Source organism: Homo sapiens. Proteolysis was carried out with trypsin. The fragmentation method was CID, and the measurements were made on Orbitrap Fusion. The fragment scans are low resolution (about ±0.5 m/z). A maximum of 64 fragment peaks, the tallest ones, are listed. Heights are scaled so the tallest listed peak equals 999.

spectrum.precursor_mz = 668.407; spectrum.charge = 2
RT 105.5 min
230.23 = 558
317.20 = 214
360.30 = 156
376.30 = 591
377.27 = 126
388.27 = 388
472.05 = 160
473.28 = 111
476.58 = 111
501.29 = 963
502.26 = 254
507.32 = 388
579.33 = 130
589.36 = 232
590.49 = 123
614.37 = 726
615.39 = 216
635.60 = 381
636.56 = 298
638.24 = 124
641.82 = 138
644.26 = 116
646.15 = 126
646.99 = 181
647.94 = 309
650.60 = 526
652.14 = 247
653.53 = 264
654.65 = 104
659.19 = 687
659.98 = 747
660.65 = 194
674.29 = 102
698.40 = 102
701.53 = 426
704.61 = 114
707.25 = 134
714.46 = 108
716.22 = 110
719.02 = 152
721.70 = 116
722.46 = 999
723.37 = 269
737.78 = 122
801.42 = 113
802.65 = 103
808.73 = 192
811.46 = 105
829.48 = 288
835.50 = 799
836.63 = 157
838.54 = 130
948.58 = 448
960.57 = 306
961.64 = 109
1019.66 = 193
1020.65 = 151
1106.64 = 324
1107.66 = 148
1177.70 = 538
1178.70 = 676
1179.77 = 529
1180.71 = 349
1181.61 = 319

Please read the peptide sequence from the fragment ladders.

For the precursor at m/z 668.407 in charge state 2+, the neutral mass is 1334.799 Da.

Reading from the C-terminal end, the y series starts at water plus a proton (19.018):
y1 376.30: +357.28 = K(+229.16)
y2 507.32: +131.02 = M
y4 722.46: +215.14 = a gap consistent with N + T, or Q + S
y5 835.50: +113.04 = L/I
y6 948.58: +113.08 = L/I
y7 1019.66: +71.08 = A
Step from the final y ion to the whole peptide (MH+): 316.15 = S with the terminal +229.16

The b-ion series, read from the N-terminus, with a start of 1.007 (one proton):
b1 317.20: +316.19 = S with the terminal +229.16
b2 388.27: +71.07 = A
b3 501.29: +113.02 = L/I
b4 614.37: +113.08 = L/I
b5 701.53: +87.16 = S
b6 829.48: +127.95 = Q
b7 960.57: +131.09 = M
From the final b ion to the whole peptide (MH+ minus water): 357.23 = K(+229.16)

Matched peptide: (tmt)-SALLSQMK(tmt). Calculated mass: 1334.800 Da. The masses do not tell L from I, so that choice is not read from the ladders.

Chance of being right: 99%
Ions assigned: y1 (376.30) | y2 (507.32) | y4 (722.46) | y5 (835.50) | y6 (948.58) | y7 (1019.66) | b1 (317.20) | b2 (388.27) | b3 (501.29) | b4 (614.37) | b5 (701.53) | b6 (829.48) | b7 (960.57) | b6-H2O (811.46) | a2 (360.30) | precursor-H2O 2+ (659.19) | y1 isotope (377.27) | b3 isotope (502.26) | b4 isotope (615.39) | y4 isotope (723.37) | y5 isotope (836.63) | b7 isotope (961.64) | y7 isotope (1020.65)